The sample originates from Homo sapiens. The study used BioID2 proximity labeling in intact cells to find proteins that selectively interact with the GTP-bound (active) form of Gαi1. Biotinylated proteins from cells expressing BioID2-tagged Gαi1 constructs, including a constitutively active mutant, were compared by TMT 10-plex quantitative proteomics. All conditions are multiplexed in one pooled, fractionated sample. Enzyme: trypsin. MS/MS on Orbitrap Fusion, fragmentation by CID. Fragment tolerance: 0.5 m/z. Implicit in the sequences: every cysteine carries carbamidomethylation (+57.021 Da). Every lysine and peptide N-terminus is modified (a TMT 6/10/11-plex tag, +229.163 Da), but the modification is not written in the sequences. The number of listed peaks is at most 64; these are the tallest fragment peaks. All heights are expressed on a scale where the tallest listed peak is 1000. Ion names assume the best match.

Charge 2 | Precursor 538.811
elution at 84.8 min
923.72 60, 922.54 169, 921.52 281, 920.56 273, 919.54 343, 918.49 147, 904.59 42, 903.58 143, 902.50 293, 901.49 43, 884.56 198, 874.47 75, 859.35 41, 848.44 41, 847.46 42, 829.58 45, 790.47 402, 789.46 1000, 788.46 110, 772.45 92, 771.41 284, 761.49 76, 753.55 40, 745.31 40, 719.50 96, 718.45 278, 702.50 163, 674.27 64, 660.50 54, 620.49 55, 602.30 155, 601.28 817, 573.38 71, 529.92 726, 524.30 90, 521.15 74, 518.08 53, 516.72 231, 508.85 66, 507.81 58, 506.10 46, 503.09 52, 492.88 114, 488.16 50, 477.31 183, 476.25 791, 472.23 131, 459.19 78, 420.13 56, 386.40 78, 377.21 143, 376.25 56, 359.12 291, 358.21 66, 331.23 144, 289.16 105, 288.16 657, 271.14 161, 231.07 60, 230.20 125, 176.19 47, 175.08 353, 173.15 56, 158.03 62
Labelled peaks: [(175.08, "y1 +R"), (288.16, "y2 +L"), (476.25, "y4 +TS"), (718.45, "y6 +LE"), (359.12, "b1 +E"), (472.23, "b2 +L"), (601.28, "b3 +E"), (702.50, "b4 +T"), (789.46, "b5 +S"), (902.50, "b6 +L"), (158.03, "y1-NH3"), (271.14, "y2-NH3"), (358.21, "y3-NH3"), (459.19, "y4-NH3"), (771.41, "b5-H2O"), (884.56, "b6-H2O"), (331.23, "a1"), (573.38, "a3"), (761.49, "a5"), (874.47, "a6"), (529.92, "precursor-H2O 2+"), (477.31, "y4 iso1"), (602.30, "b3 iso1"), (719.50, "y6 iso1"), (772.45, "b5-H2O iso1"), (790.47, "b5 iso1"), (903.58, "b6 iso1")]
What it could be:
- ELETSLR (very strong)
Mods: only the fixed ones; Molecular formula: C43[13C]4H82N11[15N]O16; Calculated mass: 1075.6076 Da; Backbone bonds with an ion: 6 of 6; Organism: Homo sapiens; Order taken from the database: none